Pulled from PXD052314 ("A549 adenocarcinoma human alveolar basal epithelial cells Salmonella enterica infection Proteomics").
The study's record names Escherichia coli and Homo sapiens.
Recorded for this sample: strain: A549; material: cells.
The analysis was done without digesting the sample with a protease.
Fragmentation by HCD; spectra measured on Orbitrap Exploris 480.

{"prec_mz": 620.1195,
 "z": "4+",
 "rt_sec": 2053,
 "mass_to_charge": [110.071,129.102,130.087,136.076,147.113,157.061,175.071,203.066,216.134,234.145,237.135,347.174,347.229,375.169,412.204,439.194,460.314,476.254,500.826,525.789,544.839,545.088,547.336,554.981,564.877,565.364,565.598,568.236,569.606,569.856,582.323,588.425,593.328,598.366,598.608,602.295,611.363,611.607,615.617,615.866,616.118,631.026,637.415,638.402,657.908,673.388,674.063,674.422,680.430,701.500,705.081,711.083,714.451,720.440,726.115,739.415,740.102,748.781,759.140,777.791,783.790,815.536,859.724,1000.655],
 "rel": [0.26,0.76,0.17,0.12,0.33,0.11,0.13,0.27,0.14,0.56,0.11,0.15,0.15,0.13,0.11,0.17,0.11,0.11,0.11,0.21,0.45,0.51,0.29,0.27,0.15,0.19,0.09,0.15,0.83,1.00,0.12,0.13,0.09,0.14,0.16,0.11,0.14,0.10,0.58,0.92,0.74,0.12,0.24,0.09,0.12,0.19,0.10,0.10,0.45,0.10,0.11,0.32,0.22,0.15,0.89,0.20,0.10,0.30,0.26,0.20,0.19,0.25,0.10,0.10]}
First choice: SDVHEVRKVLGEKGKNIKIISK
ID confidence: 99%
Other possibilities: -
Monoisotopic mass: 2476.4489 Da | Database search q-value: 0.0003 | Protein match: Pyruvate kinase PKM (PKM, P14618) | Residues: 249-270
Fragment annotation: 147.113: y1 +K, 234.145: y2 +S, 347.229: y3 +I, 460.314: y4 +I, 815.536: y7 +NIK, 1000.655: y9 +GK, 500.826: y9 2+, 564.877: y10 2+ +K, 657.908: y12 2+ +GE, 714.451: y13 2+ +L, 637.415: y17 3+, 680.430: y18 3+ +E, 726.115: y19 3+ +H, 544.839: y19 4+, 759.140: y20 3+ +V, 569.606: y20 4+, 598.366: y21 4+ +D, 203.066: b2 +SD, 439.194: b4 +VH, 568.236: b5 +E, 412.204: b7 2+ +VR, 476.254: b8 2+ +K, 525.789: b9 2+ +V, 739.415: b13 2+, 554.981: b15 3+ +GK, 673.388: b18 3+ +NIK, 711.083: b19 3+ +I, 748.781: b20 3+ +I, 777.791: b21 3+ +S, 129.102: y1-H2O, 130.087: y1-NH3, 216.134: y2-H2O, 175.071: a2, 615.617: prec-H2O 4+, 615.866: prec-NH3 4+, 237.135: internal VH, 110.071: immonium H, 545.088: y19 4+ M+1, 569.856: y20 4+ M+1, 616.118: prec-NH3 4+ M+1